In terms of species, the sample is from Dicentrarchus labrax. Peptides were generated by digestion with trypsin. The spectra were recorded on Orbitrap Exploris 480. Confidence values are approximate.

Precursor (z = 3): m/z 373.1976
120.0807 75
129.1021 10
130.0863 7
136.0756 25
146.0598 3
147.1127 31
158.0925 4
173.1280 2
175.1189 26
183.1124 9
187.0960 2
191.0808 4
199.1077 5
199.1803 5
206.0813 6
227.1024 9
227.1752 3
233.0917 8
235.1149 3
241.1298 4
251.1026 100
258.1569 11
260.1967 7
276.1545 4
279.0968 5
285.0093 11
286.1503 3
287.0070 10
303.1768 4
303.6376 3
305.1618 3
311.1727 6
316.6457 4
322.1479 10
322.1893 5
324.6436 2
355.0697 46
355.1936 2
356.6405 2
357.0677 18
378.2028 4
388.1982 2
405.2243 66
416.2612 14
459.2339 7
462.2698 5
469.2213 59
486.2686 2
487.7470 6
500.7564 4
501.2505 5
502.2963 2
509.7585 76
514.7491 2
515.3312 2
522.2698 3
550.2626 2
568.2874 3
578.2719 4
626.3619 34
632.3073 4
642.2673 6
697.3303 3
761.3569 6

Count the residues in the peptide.
Length: 8 residues.

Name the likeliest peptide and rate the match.
VTREYFFR (0.99)

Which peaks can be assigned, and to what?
[(175.1189, "y1"), (322.1893, "y2"), (632.3073, "y4"), (761.3569, "y5"), (459.2339, "y6^2"), (509.7585, "y7^2"), (486.2686, "b4"), (158.0925, "y1-NH3"), (305.1618, "y2-NH3"), (500.7564, "y7-H2O^2"), (501.2505, "y7-NH3^2"), (183.1124, "b2-H2O"), (173.1280, "a2"), (550.2626, "TREY internal"), (120.0807, "immonium F"), (136.0756, "immonium Y")]